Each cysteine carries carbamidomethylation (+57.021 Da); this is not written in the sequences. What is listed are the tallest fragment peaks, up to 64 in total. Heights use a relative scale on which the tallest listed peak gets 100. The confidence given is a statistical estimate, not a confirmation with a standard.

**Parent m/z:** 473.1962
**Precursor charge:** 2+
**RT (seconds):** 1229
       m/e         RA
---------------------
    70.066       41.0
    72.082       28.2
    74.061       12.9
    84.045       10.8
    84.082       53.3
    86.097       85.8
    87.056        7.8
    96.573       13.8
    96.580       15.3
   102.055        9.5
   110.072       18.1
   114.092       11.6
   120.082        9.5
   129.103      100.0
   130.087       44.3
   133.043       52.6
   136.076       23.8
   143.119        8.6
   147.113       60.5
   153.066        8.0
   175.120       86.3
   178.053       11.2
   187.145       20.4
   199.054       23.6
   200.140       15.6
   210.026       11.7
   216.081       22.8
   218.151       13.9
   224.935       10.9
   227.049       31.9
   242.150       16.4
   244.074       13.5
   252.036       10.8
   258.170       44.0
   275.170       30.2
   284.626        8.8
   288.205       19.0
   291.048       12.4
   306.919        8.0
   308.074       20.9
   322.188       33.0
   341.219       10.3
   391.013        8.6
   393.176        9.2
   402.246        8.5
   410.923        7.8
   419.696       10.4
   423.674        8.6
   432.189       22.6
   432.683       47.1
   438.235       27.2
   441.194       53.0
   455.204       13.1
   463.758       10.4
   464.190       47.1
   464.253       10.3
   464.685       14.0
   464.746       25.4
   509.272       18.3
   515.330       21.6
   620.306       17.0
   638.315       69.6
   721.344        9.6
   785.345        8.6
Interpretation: CM(ox)EAYGAK (0.99)
PTMs: oxidation on M2; Formula: C38H60N10O14S2; Precursor error: +4.9 ppm; Intensity explained: 46%; Backbone bonds with an ion: 7 of 7; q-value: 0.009; Organism: Caenorhabditis elegans; Neutral mass: 944.378 Da
Fragment matches: 129.103 (y(1)-18) | 638.315 (y(6)) | 147.113 (y(1)) | 84.082 (immonium K-17) | 441.194 (precursor-64^2+) | 133.043 (a(1)) | 464.190 (precursor-18^2+) | 130.087 (y(1)-17) | 275.170 (y(3)) | 438.235 (y(4)) | 136.076 (immonium Y) | 308.074 (b(2)) | 509.272 (y(5)) | 620.306 (y(6)-18) | 200.140 (y(2)-18) | 464.685 (precursor-17^2+) | 218.151 (y(2)) | 244.074 (b(2)-64) | 84.045 (immonium E-18) | 102.055 (immonium E) | 393.176 (y(7)^2+) | 785.345 (y(7))

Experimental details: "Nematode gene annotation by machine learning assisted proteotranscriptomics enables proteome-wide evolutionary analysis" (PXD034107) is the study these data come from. Taxon: Caenorhabditis elegans. Proteotranscriptomics study combining RNA sequencing with mass spectrometry proteomics and machine learning quality control to improve gene annotations across many nematode species. Protein extracts from each species were separated by SDS-PAGE and each lane was cut into eight gel slices, which were measured separately. Recorded for this sample: fraction: gel slice 7. Peptides were generated by digestion with trypsin. Acquisition details: instrument Q Exactive, fragmentation HCD.